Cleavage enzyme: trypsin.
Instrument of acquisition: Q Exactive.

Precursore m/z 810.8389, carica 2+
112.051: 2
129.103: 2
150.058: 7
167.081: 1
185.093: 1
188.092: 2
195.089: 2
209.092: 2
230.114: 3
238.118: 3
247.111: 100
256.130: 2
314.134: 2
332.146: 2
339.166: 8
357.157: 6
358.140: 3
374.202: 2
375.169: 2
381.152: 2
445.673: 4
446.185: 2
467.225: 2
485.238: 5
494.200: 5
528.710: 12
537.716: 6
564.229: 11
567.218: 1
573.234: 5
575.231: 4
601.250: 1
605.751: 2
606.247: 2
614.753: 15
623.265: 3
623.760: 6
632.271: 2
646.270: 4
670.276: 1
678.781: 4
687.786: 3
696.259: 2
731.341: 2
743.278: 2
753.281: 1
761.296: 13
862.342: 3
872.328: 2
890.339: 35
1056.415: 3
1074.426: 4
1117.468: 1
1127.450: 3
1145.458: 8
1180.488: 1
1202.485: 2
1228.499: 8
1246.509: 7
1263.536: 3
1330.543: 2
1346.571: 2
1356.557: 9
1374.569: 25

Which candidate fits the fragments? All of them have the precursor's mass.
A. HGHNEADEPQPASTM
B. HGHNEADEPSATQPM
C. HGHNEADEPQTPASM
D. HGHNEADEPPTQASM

HGHNEADEPSATQPM, option B. The counts of b and y ions that match are 12 for A, 22 for B, 12 for C and 12 for D.

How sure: confident
Explained peaks: 150.058 y_1 | 167.081 PS-H2O internal | 185.093 PS internal | 195.089 b_2 | 230.114 TQ internal | 238.118 PSA-H2O internal | 247.111 y_2 | 256.130 PSA internal | 314.134 b_3-H2O | 332.146 b_3 | 357.157 y_3-H2O | 358.140 y_3-NH3 | 375.169 y_3 | 381.152 b_7²⁺ | 445.673 b_8²⁺ | 446.185 b_4 | 485.238 PSATQ internal | 494.200 b_9²⁺ | 528.710 b_10-H2O²⁺ | 537.716 b_10²⁺ | 564.229 b_11-H2O²⁺ | 573.234 b_11²⁺ | 575.231 b_5 | 614.753 b_12-H2O²⁺ | 623.760 b_12²⁺ | 646.270 b_6 | 678.781 b_13-H2O²⁺ | 687.786 b_13²⁺ | 731.341 y_7 | 761.296 b_7 | 862.342 a_8 | 872.328 b_8-H2O | 890.339 b_8 | 1056.415 b_10-H2O | 1074.426 b_10 | 1117.468 a_11 | 1127.450 b_11-H2O | 1145.458 b_11 | 1228.499 b_12-H2O | 1246.509 b_12 | 1346.571 a_13 | 1356.557 b_13-H2O | 1374.569 b_13